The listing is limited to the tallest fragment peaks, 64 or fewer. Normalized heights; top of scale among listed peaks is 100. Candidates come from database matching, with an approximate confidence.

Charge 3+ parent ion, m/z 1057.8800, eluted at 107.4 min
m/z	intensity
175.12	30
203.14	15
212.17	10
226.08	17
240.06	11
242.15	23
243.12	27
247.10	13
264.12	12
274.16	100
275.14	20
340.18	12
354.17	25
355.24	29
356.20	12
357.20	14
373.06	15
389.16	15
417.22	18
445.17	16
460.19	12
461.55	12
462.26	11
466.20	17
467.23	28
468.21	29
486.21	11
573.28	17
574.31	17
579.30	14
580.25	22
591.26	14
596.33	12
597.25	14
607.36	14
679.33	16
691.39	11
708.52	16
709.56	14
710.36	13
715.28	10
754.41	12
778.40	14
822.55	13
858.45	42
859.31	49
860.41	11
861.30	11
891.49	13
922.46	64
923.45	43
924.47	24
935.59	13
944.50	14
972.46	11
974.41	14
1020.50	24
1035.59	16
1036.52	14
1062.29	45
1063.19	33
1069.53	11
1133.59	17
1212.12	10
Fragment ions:
mz,ion
274.16,y2
922.46,y8
923.45,y8 isotope
175.12,y1
573.28,b5-H2O
445.17,b4-NH3
1035.59,y9
389.16,y3
944.50,b8
591.26,b5
607.36,y5
264.12,a2
460.19,y4
754.41,y6
462.26,b4
First choice: QYGLEPQQLIQILQQNNQLPAM[+15.9949]FADVR
ID confidence: very likely, 90%
Formula: C140H223N39O43S
Calculated monoisotopic mass: 3170.6183 Da
Intensity explained: 31%
Backbone bonds with an ion: 11 of 26
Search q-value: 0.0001
Taxon: Mycolicibacterium smegmatis

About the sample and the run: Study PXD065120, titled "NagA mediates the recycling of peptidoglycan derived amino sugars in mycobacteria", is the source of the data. Derived from Mycolicibacterium smegmatis. Whole-cell proteomics of Mycobacterium smegmatis wild type and a nagA deletion mutant grown in 7H9 medium to mid-exponential phase. The study asks how loss of the GlcNAc-6-P deacetylase NagA changes cell wall related protein abundance. Digestion protease: trypsin. Data were collected on Orbitrap Fusion. Low-resolution MS/MS; allow 0.5 m/z on fragment masses.